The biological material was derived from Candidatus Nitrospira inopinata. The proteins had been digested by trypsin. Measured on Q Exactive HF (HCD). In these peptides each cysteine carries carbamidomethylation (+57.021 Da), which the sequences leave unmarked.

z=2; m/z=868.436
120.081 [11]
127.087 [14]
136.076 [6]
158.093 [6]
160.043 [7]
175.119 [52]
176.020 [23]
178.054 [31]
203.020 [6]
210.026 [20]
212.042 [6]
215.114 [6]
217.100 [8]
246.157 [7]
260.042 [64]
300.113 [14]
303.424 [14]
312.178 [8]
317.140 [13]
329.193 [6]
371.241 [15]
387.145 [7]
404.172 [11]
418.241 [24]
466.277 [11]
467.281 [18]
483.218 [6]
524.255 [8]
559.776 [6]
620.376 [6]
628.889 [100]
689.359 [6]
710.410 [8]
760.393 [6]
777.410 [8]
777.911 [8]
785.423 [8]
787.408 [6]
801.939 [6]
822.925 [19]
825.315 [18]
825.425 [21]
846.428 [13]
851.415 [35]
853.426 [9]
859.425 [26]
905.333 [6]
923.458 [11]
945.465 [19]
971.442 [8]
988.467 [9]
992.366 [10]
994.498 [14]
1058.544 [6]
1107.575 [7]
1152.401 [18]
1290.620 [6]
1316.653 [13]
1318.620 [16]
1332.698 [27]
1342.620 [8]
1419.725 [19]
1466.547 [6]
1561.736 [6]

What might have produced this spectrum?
{"CRSPQLAYAAAEATAR": "very high"}

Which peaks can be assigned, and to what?
y1 = 175.119; y2 = 246.157; y4 = 418.241; y7 = 689.359; y8 = 760.393; y9 = 923.458; y10 = 994.498; y11 = 1107.575; y13 = 1332.698; y14 = 1419.725; b2 = 317.140; b3 = 404.172; b9(2+) = 524.255; b10(2+) = 559.776; b12 = 1318.620; b15 = 1561.736; y1-17 = 158.093; y3-18 = 329.193; b2-17 = 300.113; b3-17 = 387.145; b4-18 = 483.218; a12 = 1290.620; parent-18(2+) = 859.425; Imm-Y = 136.076

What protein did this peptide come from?
Beta-N-acetylglucosaminidase (nagZ, A0A0S4KNX7), residues 96 to 111.

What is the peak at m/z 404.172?
At m/z 404.172: b3, corresponding to the first 3 residues (CRS), charge 1+.

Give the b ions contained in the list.
b2, b3, b9, b10, b12 and b15.

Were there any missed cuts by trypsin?
Missed after R2; count 1.